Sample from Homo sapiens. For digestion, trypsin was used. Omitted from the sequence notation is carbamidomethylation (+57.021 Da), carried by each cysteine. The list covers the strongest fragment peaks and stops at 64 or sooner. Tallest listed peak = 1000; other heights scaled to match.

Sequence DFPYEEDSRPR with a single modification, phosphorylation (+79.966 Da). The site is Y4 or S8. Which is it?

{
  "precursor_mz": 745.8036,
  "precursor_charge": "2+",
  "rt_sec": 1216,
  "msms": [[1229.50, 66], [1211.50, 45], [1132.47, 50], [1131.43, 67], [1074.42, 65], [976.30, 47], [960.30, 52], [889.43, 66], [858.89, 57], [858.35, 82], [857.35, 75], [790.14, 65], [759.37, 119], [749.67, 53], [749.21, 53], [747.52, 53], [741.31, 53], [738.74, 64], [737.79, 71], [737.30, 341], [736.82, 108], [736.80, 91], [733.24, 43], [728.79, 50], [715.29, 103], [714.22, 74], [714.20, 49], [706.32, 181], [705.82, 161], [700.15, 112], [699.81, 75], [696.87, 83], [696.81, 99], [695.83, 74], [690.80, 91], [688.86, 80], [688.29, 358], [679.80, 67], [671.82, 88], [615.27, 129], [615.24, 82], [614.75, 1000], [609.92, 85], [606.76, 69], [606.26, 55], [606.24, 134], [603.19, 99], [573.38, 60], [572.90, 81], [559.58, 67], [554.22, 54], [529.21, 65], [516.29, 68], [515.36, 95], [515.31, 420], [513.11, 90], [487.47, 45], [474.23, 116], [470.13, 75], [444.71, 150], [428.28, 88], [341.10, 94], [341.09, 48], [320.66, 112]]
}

Supporting ion data: y7++ at 444.71, y4 at 515.31 and y6 at 759.37. Fit: Y4, not S8. It is on Y4, making the peptide DFPY(+79.97)EEDSRPR.

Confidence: confident
Ions assigned: 341.09 = PY(+79.97) internal, 428.28 = y3, 444.71 = y7++, 470.13 = PY(+79.97)E internal, 515.31 = y4, 603.19 = b4, 606.24 = y9-NH3++, 614.75 = y9++, 688.29 = y10++, 696.81 = prec-H3PO4++, 714.20 = PY(+79.97)EED internal, 714.22 = b5-H2O, 736.80 = prec-H2O++, 737.30 = prec-NH3++, 759.37 = y6, 976.30 = b7